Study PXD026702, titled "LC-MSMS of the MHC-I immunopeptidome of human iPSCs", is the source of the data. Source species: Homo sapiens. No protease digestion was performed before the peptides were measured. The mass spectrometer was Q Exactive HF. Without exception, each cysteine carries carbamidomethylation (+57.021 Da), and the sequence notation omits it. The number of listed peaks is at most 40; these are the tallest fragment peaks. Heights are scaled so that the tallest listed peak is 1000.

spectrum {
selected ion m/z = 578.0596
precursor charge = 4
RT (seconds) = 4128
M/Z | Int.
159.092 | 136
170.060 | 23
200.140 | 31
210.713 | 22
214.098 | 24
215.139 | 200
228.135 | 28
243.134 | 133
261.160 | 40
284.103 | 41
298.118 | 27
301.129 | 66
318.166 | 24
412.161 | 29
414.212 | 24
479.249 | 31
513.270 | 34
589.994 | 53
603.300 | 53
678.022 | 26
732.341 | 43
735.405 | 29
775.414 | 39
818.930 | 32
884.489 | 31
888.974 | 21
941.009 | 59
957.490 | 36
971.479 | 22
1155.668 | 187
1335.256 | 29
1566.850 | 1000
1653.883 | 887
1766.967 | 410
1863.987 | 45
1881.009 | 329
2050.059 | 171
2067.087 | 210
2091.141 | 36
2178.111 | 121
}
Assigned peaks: 603.300 (y4); 732.341 (y5); 957.490 (y7); 479.249 (y7^2); 735.405 (y12^2); 1566.850 (y13); 1653.883 (y14); 1766.967 (y15); 1881.009 (y16); 941.009 (y16^2); 2067.087 (y17); 243.134 (b2); 775.414 (y13-NH3^2); 818.930 (y14-NH3^2); 1863.987 (y16-NH3); 2050.059 (y17-NH3); 2178.111 (y18-H2O); 215.139 (a2); 200.140 (NL-CO internal); 228.135 (NL internal); 301.129 (WN internal); 414.212 (WNL internal); 159.092 (W immonium)
Rank 1: IEWNLSPVGRVTPKEWRNQ
Confidence in the match: 99%
Modified residues: none; Elemental formula: C104H161N31O29; Precursor error: +0.7 ppm; Intensity explained: 86%; Backbone bonds with an ion: 9 of 18; Residues whose order the peaks leave open: I1-E2, V8-T12, P13-K14, W16-Q19